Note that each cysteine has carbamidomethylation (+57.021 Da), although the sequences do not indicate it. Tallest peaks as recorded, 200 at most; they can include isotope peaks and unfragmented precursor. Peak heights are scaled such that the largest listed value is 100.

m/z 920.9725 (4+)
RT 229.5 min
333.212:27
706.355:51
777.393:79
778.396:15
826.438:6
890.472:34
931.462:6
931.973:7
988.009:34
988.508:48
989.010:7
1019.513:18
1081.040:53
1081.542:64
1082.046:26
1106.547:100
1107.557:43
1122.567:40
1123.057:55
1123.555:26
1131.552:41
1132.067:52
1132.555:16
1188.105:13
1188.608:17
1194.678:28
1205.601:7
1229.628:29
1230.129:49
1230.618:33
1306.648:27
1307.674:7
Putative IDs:
- NQHGFQNPTGPVIRDVTIGETITVSELANQMSVK 90%
Intensity explained: 78%; Bond coverage: 12 of 33; Species: Pseudomonas putida; Precursor neutral mass: 3679.861 Da; Stretches of unproven order: N1-T17, G19-E20, N29-M31, S32-K34
What each peak is: {"333.212": "y3", "706.355": "y6", "777.393": "y7", "890.472": "y8", "1019.513": "y9", "1106.547": "y10", "1205.601": "y11", "1306.648": "y12", "931.462": "b17++", "988.009": "b18++", "1081.040": "b20++", "1131.552": "b21++", "1188.105": "b22++", "1122.567": "b21-H2O++", "1229.628": "b23-H2O++", "1230.129": "b23-NH3++", "778.396": "y7 13C", "988.508": "b18++ 13C", "989.010": "b18++ 13C2", "1081.542": "b20++ 13C", "1082.046": "b20++ 13C2", "1107.557": "y10 13C", "1188.608": "b22++ 13C"}

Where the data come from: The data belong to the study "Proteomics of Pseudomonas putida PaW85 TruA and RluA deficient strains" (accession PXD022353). Source organism: Pseudomonas putida KT2440. The sample: strain: PaW85 (KT2440 isogenic); material: whole cells; genotype: truA deletion; medium: M9 glucose + casamino acids; time: mid-log phase. Protein digestion was performed with trypsin. The peptides were measured on LTQ Orbitrap XL.